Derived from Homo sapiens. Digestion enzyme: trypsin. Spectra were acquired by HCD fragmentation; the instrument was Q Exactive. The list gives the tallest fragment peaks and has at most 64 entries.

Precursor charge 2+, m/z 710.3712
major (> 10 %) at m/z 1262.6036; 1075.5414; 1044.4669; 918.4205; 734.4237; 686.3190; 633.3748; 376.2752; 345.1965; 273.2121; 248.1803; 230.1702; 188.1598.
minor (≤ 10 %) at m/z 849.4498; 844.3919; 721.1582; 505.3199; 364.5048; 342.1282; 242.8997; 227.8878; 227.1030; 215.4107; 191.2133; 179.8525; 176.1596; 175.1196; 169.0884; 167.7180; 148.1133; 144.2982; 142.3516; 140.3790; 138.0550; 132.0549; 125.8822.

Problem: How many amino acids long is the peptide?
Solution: Its length is 9 residues.

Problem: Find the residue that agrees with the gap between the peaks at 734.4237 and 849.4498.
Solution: Difference 115.0261, in line with aspartate (D) (residue mass 115.0269).

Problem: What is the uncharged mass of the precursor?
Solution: 1418.728 Da; that is (m/z − 1.00728) times 2.

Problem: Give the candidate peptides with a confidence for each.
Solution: (+229.16)-DPEDTGAEK(+229.16), high, 99%

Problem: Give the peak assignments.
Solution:
227.1030  int(PE)
230.1702  cleaved tag
342.1282  int(PED)
345.1965  b1+
376.2752  y1+
505.3199  y2+
633.3748  y4+
686.3190  b4+
734.4237  y5+
844.3919  b6+
849.4498  y6+
1044.4669  b8+
1075.5414  y8+

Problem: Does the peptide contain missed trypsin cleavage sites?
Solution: The peptide contains none.

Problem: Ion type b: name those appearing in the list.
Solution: b1, b4, b6 and b8.

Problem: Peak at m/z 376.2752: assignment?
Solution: m/z 376.2752 represents y1+, namely the last residue (K), charge 1+.

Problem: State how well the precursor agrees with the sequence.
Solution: Compared with the calculated m/z (710.3720), the error amounts to -1.2 ppm.